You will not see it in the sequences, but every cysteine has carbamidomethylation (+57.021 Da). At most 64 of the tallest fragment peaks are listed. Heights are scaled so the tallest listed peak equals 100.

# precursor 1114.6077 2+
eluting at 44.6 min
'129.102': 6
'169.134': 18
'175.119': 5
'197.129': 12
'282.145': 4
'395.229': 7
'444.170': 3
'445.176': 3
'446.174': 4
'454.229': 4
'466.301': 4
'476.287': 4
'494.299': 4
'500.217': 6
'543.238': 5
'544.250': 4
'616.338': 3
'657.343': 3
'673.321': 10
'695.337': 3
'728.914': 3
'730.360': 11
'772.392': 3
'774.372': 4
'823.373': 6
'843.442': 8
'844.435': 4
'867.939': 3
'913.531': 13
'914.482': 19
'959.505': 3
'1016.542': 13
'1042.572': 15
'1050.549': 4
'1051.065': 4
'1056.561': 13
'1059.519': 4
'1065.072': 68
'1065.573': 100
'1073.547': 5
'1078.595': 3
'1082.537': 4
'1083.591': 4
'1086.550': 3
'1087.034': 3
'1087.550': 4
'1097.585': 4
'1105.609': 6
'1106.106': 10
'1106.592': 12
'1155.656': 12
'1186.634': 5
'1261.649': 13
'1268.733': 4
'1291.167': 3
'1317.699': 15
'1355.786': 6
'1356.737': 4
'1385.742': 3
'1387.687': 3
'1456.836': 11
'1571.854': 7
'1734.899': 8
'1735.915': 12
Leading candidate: VPPSIYDTSLLKALNQGQQR
Match probability: 0.99
Mods: none
Explained intensity: 72%
Bonds covered: 13 of 19
Observed mass: 2227.201 Da
Identified fragments: y1 (175.119); y6 (730.360); y7 (843.442); y8 (914.482); y9 (1042.572); y10 (1155.656); y11 (1268.733); y12 (1355.786); y13 (1456.836); y13++ (728.914); y14 (1571.854); y15 (1734.899); y18++ (1016.542); y19++ (1065.072); b2 (197.129); b5 (494.299); b7 (772.392); b10 (1073.547); b11 (1186.634); b13 (1385.742); y17-NH3++ (959.505); y19-NH3++ (1056.561); b5-H2O (476.287); a2 (169.134); a5 (466.301); precursor-H2O++ (1105.609); precursor-NH3++ (1106.106); int. PPS (282.145); int. PPSI (395.229); int. PPSIYD (673.321); y19++ 13C (1065.573); y15 13C (1735.915)

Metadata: Fragmentation by HCD. Material: synthetic peptides.